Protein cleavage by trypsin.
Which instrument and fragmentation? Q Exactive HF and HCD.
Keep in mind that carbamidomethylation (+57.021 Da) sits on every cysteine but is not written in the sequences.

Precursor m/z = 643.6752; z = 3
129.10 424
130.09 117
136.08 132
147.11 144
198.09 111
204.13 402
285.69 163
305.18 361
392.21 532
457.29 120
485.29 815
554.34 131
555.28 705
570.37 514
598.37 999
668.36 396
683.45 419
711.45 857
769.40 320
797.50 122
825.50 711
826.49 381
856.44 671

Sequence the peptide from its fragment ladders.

The precursor m/z of 643.6752 at charge 3+ translates to a neutral mass of 1928.004 Da.

Stepping through the y ions from the C-terminus, beginning from water plus a proton (19.018):
y1 147.11: +128.09 = K
y2 204.13: +57.02 = G
y3 305.18: +101.05 = T
y4 392.21: +87.03 = S
y5 555.28: +163.07 = Y
y6 668.36: +113.08 = L/I
y7 769.40: +101.04 = T
y8 856.44: +87.04 = S
From the final y ion to the whole peptide (MH+): 1072.57 = residues not identified by this step

The b ladder begins at 1.007 (a proton) and is read from the N-terminus:
b ion 485.29: +484.28 = residues not identified by this step
b ion 598.37: +113.08 = L/I
b ion 711.45: +113.08 = L/I
b ion 825.50: +114.05 = N

Between the cleavages of b 825.50 and y 856.44, by the precursor mass: 248.08 = a gap consistent with M(+15.99) + T

These steps get as far as {484.28}LLN{248.08}STLYSTGK, leaving the gaps open. Read L as L or I.

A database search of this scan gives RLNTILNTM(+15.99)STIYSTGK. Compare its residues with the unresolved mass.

484.28 Da is RLNT, whose residues add up to 484.276.
248.08 Da is TM(+15.99), whose residues add up to 248.083.
The peptide's calculated mass is 1928.004 Da.

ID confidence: 99%
Marked peaks: 129.10 y1-H2O+; 130.09 y1-NH3+; 136.08 imm. Y; 147.11 y1+; 204.13 y2+; 305.18 y3+; 392.21 y4+; 457.29 a4+; 485.29 b4+; 555.28 y5+; 570.37 a5+; 598.37 b5+; 668.36 y6+; 683.45 a6+; 711.45 b6+; 769.40 y7+; 797.50 a7+; 825.50 b7+; 856.44 y8+